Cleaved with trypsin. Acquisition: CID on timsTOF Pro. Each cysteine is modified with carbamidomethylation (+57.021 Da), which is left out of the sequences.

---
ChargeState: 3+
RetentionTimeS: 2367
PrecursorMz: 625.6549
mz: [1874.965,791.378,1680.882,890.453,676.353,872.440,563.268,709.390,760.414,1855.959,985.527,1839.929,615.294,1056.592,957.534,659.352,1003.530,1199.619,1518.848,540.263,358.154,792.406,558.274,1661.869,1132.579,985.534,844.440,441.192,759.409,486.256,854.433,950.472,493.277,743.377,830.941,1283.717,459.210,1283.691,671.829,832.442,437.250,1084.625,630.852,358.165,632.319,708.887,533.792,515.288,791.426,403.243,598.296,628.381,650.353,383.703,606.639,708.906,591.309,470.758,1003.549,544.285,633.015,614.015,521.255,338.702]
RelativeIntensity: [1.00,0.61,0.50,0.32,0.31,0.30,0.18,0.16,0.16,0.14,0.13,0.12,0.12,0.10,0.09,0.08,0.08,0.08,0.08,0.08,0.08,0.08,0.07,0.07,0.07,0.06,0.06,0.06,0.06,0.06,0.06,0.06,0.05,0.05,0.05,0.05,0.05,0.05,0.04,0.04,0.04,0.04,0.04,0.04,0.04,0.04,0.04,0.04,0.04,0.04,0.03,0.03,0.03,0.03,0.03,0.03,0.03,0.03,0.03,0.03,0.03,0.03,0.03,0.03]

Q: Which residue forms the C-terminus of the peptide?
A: Arginine, written R.

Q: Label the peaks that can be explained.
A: 563.27 = y4; 676.35 = y5; 791.38 = y6; 890.45 = y7; 1003.53 = y8; 1132.58 = y9; 659.35 = y11^2+; 708.89 = y12^2+; 759.41 = y13^2+; 1680.88 = y14; 358.15 = b3; 558.27 = b5; 615.29 = b6; 872.44 = b8; 985.53 = b9; 1199.62 = b11; 650.35 = y11-H2O^2+; 441.19 = b4-H2O; 540.26 = b5-H2O; 854.43 = b8-H2O; 533.79 = b10-H2O^2+; 591.31 = b11-H2O^2+; 844.44 = a8; 1874.97 = precursor

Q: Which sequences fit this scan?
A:
1. GHYTVGKEIVDLCLDR 99%